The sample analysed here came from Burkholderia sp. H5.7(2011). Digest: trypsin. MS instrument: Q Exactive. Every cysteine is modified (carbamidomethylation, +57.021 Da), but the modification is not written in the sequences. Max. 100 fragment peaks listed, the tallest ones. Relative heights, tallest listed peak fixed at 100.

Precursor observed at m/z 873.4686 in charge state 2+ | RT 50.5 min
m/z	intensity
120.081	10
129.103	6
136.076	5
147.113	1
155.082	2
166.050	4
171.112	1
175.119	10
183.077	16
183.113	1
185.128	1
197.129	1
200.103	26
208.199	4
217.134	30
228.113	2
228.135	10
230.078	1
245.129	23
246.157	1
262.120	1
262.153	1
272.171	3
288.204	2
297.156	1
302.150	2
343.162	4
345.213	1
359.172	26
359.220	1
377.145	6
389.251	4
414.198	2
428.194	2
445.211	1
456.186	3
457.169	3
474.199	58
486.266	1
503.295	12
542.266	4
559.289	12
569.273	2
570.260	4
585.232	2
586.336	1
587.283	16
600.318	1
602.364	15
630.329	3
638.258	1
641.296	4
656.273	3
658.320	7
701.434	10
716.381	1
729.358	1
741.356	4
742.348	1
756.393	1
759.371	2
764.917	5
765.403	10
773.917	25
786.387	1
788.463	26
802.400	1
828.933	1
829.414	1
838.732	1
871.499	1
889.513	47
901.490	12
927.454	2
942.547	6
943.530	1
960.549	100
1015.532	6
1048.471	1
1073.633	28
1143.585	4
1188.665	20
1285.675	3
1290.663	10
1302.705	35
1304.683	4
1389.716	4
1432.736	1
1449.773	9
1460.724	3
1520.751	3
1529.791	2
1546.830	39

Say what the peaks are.
175.119: y1 +R, 288.204: y2 +L, 389.251: y3 +T, 503.295: y4 +N, 602.364: y5 +V, 701.434: y6 +V, 889.513: y8 +ST, 960.549: y9 +A, 1073.633: y10 +I, 1188.665: y11 +D, 1302.705: y12 +N, 1449.773: y13 +F, 1546.830: y14 +P, 773.917: y14²⁺, 200.103: b2 +AQ, 297.156: b3 +P, 786.387: b7, 486.266: y4-NH3, 871.499: y8-H2O, 942.547: y9-H2O, 943.530: y9-NH3, 1285.675: y12-NH3, 1432.736: y13-NH3, 716.381: y13-H2O²⁺, 1529.791: y14-NH3, 764.917: y14-H2O²⁺, 765.403: y14-NH3²⁺, 183.077: b2-NH3, 656.273: b6-NH3, 185.128: IA internal, 217.134: PF-CO internal, 230.078: ND internal, 245.129: PF internal, 262.120: FN internal, 343.162: NDI internal, 359.172: PFN internal, 377.145: FND internal, 414.198: NDIA internal, 474.199: PFND internal, 587.283: PFNDI internal, 658.320: PFNDIA internal, 120.081: immonium F

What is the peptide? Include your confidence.
AQPFNDIASTVVNTLR
Posterior probability: 0.98

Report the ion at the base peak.
The ion at m/z 960.549 is y9, corresponding to the last 9 residues (ASTVVNTLR), charge 1+.

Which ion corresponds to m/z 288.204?
What appears at m/z 288.204 is y2, namely the last 2 residues (LR), charge 1+.

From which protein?
ADP-L-glycero-D-manno-heptose-6-epimerase (rfaD, A0AA88Z3B3, Burkholderia cepacia), residues 245 to 260; it is shared, with other genes numbering 1.

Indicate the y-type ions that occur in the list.
y1, y2, y3, y4, y5, y6, y8, y9, y10, y11, y12, y13 and y14.